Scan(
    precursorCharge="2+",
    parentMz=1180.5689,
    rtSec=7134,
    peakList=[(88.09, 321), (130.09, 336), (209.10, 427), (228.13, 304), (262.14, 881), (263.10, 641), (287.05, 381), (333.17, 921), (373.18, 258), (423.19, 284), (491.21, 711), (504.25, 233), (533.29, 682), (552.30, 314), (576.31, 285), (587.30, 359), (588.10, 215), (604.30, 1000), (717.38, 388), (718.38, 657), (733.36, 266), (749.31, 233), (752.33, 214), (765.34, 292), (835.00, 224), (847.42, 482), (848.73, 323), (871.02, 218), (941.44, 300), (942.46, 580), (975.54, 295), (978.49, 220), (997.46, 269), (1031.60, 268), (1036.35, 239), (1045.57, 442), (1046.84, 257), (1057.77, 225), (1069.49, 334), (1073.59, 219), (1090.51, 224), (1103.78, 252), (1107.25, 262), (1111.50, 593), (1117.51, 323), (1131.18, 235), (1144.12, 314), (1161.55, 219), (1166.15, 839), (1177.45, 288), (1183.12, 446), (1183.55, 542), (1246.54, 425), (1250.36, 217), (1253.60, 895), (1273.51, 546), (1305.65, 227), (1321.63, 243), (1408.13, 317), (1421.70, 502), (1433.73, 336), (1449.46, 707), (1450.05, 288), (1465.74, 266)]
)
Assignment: FDIDLLENFALEEFMSLADK, high, 90%
Formula: C108H162N22O35S
Calculated mass: 2359.1294 Da
Share of listed intensity explained: 32%
Backbone bonds with an ion: 9 of 19
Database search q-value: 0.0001
Precursor neutral mass: 2359.123 Da
Residues the ladder does not order: F1-D2, I3-D4, E7-F9, A10-L11, E12-M15, S16-L17, D19-K20
Fragment matches:
* 130.09 = y1-NH3
* 262.14 = y2
* 263.10 = b2
* 333.17 = y3
* 491.21 = b4
* 504.25 = internal LENF
* 533.29 = y5
* 604.30 = b5
* 717.38 = b6
* 942.46 = b8-H2O
* 1069.49 = y9
* 1090.51 = b9-NH3
* 1161.55 = b10-NH3
* 1253.60 = y11

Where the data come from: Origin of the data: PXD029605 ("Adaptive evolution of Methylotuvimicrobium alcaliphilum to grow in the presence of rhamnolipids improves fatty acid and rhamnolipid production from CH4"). The analysed material came from Methylotuvimicrobium alcaliphilum 20Z. Sample details: material: cells; medium: Pi medium with methane. The peptides result from digestion with trypsin. Recorded on 6550 iFunnel Q-TOF LC/MS.